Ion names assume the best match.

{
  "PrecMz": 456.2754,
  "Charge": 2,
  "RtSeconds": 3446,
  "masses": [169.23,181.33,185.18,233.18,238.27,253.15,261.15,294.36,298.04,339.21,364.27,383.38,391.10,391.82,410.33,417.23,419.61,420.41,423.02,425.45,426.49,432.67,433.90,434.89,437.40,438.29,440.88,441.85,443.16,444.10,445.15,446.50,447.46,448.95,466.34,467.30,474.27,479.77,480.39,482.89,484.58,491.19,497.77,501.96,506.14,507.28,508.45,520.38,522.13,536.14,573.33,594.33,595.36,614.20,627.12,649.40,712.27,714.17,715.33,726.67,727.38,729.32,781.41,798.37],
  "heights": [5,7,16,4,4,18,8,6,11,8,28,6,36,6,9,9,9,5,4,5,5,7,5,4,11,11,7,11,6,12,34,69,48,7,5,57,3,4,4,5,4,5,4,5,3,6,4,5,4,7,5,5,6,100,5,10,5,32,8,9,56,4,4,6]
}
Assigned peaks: 238.27 (y2); 339.21 (y3); 410.33 (y4); 467.30 (y5); 614.20 (y6); 727.38 (y7); 364.27 (y7(2+)); 798.37 (y8); 185.18 (b2); 298.04 (b3); 445.15 (b4); 573.33 (b6); 781.41 (y8-17); 417.23 (a4)
Assignment: IAIFGATGR[Label:13C(6)] [0.99]
Modifications: a heavy SILAC label on R9
Calculated monoisotopic mass: 910.5332 Da
Precursor mass error: +3.4 ppm
Bonds covered: 7 of 8
From protein: Flavin reductase (NADPH) (Blvrb, Q923D2)
Protein positions: 6-14
Species: Mus musculus

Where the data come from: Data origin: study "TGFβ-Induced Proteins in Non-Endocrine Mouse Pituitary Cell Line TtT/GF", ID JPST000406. The sample under study is from Mus musculus. Experimental condition: strain: TtT/GF; material: cultured cells; silac mix: vehicle (light) and SB431542 TGFβ receptor I inhibitor (heavy); fraction: fraction 24. Cleavage enzyme: trypsin. Run on LTQ Orbitrap. The fragment scans are low resolution (about ±0.5 m/z).